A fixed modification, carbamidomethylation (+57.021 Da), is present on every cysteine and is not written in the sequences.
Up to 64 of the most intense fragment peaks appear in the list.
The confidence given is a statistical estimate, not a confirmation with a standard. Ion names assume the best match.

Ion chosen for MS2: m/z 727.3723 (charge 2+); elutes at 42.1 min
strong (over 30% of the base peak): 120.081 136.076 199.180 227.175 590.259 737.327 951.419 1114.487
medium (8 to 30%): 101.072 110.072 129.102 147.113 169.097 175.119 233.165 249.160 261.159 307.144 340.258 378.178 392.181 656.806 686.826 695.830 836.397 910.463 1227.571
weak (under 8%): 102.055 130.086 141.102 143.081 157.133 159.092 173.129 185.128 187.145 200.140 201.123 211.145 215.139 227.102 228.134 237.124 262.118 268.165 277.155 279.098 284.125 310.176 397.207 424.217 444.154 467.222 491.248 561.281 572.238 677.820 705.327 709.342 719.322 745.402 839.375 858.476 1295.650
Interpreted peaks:
y1: 147.113
y2: 307.144
y3: 378.178
y5: 590.259
y6: 737.327
y7: 836.397
y8: 951.419
y9: 1114.487
y10: 1227.571
b2: 227.175
b3: 340.258
y1-H2O: 129.102
y1-NH3: 130.086
y6-H2O: 719.322
a2: 199.180
internal-IY-CO: 249.160
internal-IY: 277.155
internal-YD: 279.098
internal-PDA: 284.125
internal-IYD: 392.181
internal-PDAC: 444.154
internal-IYDV: 491.248
imm F: 120.081
imm Y: 136.076
Peptide call: LIIYDVFPDACK [confident]
Modifications: only the fixed ones; Error: -1.5 ppm; Bond coverage: 9 of 11; Species: Homo sapiens; Observed mass: 1452.730 Da; Order taken from the database: P8-D9

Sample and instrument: The sample derives from Homo sapiens. Conditions of this sample: run type: fraction series; strain: Hep3B; material: cells; health: hepatocellular carcinoma; method: Q Exactive, data-dependent LC-MS/MS; fraction: fraction 13. MS2 fragmentation method: HCD.